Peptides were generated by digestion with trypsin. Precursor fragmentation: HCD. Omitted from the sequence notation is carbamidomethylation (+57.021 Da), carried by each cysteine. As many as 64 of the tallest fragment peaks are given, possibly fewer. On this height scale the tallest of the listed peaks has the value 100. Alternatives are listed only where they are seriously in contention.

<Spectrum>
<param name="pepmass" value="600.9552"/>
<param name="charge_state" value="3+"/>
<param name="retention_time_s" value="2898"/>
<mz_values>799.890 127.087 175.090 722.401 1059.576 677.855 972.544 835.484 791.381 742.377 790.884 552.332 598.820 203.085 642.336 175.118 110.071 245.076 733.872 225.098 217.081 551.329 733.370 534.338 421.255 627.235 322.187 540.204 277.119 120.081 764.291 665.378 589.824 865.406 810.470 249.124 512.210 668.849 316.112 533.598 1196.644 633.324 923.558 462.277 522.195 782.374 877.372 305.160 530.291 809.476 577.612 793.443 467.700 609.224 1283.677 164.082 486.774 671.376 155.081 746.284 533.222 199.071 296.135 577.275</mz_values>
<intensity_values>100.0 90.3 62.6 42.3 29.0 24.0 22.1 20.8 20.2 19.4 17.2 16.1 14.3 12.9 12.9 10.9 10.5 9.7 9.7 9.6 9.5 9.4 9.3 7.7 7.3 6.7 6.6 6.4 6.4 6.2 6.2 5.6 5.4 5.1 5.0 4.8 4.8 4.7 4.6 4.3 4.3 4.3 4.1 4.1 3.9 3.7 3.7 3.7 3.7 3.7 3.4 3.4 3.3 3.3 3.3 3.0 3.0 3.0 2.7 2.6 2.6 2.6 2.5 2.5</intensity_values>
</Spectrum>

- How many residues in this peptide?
  Residues: 16.

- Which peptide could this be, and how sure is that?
  AMN[Deamidated]EASHSHLGMLVFR
Probability correct: 99%

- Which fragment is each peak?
  y1 = 175.118, y2 = 322.187, y3 = 421.255, y4 = 534.338, y5 = 665.378, y6 = 722.401, y7 = 835.484, y8 = 972.544, y8^2 = 486.774, y9 = 1059.576, y9^2 = 530.291, y10 = 1196.644, y10^2 = 598.820, y11^2 = 642.336, y12^2 = 677.855, y13^2 = 742.377, y14^2 = 799.890, y14^3 = 533.598, y15^2 = 865.406, y15^3 = 577.275, b2 = 203.085, y2-NH3 = 305.160, y12-H2O^2 = 668.849, y13-H2O^2 = 733.370, y14-H2O^2 = 790.884, y14-NH3^2 = 791.381, a2 = 175.090, internal-N[Deamidated]E-CO = 217.081, internal-SH = 225.098, internal-N[Deamidated]E = 245.076, internal-ASH = 296.135, internal-N[Deamidated]EA = 316.112, imm(H) = 110.071, imm(F) = 120.081, y15^3 13C = 577.612, y13-H2O^2 13C = 733.872